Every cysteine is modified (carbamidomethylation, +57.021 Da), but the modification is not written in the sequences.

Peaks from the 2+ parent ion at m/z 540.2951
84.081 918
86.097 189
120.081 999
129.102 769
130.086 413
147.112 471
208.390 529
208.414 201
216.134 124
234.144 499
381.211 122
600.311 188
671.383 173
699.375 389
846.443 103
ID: TRGDAVVFSK, good, 90%
Chemical formula: C47H78N14O15 | Mass error: -1.4 ppm | Bonds covered: 4 of 9 | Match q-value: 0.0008 | Source protein: Venom protein (A0A646QII8) | Position in protein: 134-143
Matched peaks: 120.08 is Imm-F; 84.08 is Imm-K-NH3; 129.10 is y1-H2O; 234.14 is y2; 147.11 is y1; 130.09 is y1-NH3; 699.38 is b7; 600.31 is b6; 671.38 is a7; 216.13 is y2-H2O; 381.21 is y3; 846.44 is b8

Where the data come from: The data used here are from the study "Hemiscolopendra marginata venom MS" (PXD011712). Organism(s): Hemiscolopendra marginata. Experimental condition: material: whole venom; treatment: spiked with E. coli protein standards. Digestion: trypsin. The instrument was Q Exactive.